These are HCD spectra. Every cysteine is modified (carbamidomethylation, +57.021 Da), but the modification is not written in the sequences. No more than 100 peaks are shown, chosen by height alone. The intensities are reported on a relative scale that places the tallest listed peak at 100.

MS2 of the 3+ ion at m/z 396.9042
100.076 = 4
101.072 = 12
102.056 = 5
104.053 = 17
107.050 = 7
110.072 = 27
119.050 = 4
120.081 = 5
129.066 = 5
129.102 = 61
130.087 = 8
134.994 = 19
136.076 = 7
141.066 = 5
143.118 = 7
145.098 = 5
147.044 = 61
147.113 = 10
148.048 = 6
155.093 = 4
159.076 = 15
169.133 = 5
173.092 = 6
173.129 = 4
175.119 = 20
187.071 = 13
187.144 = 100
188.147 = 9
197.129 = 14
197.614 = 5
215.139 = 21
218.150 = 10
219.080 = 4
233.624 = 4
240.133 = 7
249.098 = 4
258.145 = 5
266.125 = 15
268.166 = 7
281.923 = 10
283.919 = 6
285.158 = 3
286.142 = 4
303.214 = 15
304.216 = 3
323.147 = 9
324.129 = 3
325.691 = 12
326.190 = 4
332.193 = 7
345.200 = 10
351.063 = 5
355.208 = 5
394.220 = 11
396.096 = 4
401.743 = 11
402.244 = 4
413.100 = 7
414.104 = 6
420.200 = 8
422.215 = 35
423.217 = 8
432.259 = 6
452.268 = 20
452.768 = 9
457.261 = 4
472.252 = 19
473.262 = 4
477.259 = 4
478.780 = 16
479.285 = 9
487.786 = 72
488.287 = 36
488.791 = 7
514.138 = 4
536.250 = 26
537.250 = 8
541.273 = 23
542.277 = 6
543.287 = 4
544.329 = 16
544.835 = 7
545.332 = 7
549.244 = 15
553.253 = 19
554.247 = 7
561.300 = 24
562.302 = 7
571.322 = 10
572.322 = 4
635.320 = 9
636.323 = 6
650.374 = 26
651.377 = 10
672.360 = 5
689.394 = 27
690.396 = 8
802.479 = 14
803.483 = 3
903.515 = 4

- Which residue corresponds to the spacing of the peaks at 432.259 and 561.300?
  Difference 129.041, in line with glutamate (E) (residue mass 129.043).

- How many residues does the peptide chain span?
  The peptide is 10 residues long.

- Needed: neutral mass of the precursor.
  From (m/z − 1.00728) × 3 we get 1187.691 Da.

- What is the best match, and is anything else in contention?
  TLATLKEEKR - 0.99

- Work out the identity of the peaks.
  187.144 [a2], 487.786 [y8++], 488.287 [y8++ 13C], 689.394 [y5], 561.300 [y4], 215.139 [b2], 175.119 [y1], 452.268 [y7++], 478.780 [y8-H2O++], 544.329 [y9++], 303.214 [y2], 802.479 [y6], 197.129 [b2-H2O], 401.743 [y6++], 345.200 [y5++], 479.285 [y8-H2O++ 13C], 452.768 [y7++ 13C], 188.147 [a2 13C], 690.396 [y5 13C], 488.791 [y8++ 13C2], 562.302 [y4 13C], 544.835 [y9++ 13C], 268.166 [b3-H2O], 545.332 [y9++ 13C2], 432.259 [y3], 102.056 [imm(E)], 543.287 [y4-H2O], 402.244 [y6++ 13C], 803.483 [y6 13C], 304.216 [y2 13C]

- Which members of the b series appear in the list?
  b2.

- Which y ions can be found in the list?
  y1, y2, y3, y4, y5, y6, y7, y8 and y9.